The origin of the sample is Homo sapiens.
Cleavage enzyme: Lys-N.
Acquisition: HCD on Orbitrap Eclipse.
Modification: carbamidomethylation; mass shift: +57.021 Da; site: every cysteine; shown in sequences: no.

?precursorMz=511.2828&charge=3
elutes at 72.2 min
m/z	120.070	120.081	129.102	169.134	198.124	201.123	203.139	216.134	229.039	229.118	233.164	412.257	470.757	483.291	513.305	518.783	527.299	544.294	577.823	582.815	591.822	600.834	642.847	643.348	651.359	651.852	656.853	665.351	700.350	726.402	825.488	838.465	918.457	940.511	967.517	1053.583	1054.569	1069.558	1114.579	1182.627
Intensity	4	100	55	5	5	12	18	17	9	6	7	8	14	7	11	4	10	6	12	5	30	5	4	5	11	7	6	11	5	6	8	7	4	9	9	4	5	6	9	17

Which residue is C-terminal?
Alanine, A.

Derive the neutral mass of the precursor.
1530.827 Da, the result of (m/z minus 1.00728) times 3.

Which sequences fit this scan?
  KSPVAKDVDLEFLA 99%

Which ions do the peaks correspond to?
203.139 (y_2 +LA) | 216.134 (b_2 +KS) | 412.257 (b_4 +PV) | 483.291 (b_5 +A) | 726.402 (b_7 +KD) | 825.488 (b_8 +V) | 940.511 (b_9 +D) | 470.757 (b_9++) | 1053.583 (b_10 +L) | 527.299 (b_10++) | 1182.627 (b_11 +E) | 591.822 (b_11++) | 665.351 (b_12++ +F) | 198.124 (b_2-H2O) | 518.783 (b_10-NH3++) | 582.815 (b_11-H2O++) | 656.853 (b_12-NH3++) | 201.123 (internal DL-CO) | 229.118 (internal DL) | 120.081 (immonium F)

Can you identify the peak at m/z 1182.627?
m/z 1182.627, ion b_11, the first 11 residues (KSPVAKDVDLE), charge 1+.